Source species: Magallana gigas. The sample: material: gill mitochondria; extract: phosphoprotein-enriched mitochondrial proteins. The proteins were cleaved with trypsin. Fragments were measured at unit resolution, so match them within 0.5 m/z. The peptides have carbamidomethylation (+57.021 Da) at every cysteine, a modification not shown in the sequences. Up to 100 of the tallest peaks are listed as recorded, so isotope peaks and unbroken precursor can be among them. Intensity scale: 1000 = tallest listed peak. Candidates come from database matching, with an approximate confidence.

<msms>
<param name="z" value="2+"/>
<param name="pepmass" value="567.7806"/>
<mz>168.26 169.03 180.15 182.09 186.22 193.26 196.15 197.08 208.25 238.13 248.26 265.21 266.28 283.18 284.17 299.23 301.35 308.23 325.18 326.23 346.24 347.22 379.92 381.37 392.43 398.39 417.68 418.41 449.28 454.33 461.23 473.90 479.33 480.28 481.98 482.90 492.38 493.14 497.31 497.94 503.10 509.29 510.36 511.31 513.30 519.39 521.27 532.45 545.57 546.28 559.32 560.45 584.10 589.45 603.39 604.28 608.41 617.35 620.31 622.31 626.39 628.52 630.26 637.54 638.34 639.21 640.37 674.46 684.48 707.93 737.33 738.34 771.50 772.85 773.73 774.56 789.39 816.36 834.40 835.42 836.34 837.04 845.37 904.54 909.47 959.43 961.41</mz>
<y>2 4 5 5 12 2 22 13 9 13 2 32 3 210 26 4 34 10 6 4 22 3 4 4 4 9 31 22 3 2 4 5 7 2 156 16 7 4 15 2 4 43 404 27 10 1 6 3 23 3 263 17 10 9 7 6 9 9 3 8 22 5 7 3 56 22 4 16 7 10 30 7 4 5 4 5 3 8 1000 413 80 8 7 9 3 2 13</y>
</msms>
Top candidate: DGKPVEYGGGR (very strong)
Mods: none
Theoretical neutral mass: 1133.5465 Da
Matched intensity: 73%
Bonds covered: 7 of 10
Observed mass: 1133.547 Da
Peak annotations:
| m/z | ion |
|---|---|
| 283.18 | b3-18 |
| 301.35 | b3 |
| 346.24 | y4 |
| 417.68 | y8^2+ |
| 481.98 | y9^2+ |
| 509.29 | y5 |
| 510.36 | y10^2+ |
| 626.39 | b6 |
| 638.34 | y6 |
| 639.21 | y6 13C |
| 737.33 | y7 |
| 738.34 | y7 13C |
| 834.40 | y8 |
| 835.42 | y8 13C |